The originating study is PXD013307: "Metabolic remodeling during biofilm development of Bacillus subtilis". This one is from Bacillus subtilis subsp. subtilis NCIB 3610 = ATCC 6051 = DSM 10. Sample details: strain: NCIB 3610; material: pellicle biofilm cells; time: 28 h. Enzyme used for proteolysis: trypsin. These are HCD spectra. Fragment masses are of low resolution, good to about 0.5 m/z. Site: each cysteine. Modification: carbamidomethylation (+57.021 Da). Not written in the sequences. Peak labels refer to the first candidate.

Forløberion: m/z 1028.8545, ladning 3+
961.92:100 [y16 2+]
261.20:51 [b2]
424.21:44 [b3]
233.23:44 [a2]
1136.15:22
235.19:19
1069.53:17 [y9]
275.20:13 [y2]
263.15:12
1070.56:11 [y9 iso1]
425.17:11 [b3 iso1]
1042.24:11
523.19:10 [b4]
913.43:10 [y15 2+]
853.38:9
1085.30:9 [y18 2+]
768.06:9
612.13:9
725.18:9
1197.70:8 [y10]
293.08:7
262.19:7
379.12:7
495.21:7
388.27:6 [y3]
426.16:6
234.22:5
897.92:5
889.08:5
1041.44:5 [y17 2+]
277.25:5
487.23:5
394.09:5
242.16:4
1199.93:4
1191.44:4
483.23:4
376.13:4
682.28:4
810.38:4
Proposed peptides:
1. FIYVYETSCPPCQEIKPELNEVIKK 99%
Modifications: only the fixed ones | Precursor mass error: +2.2 ppm | Intensity explained: 64% | Organism: Bacillus subtilis | Precursor neutral mass: 3083.542 Da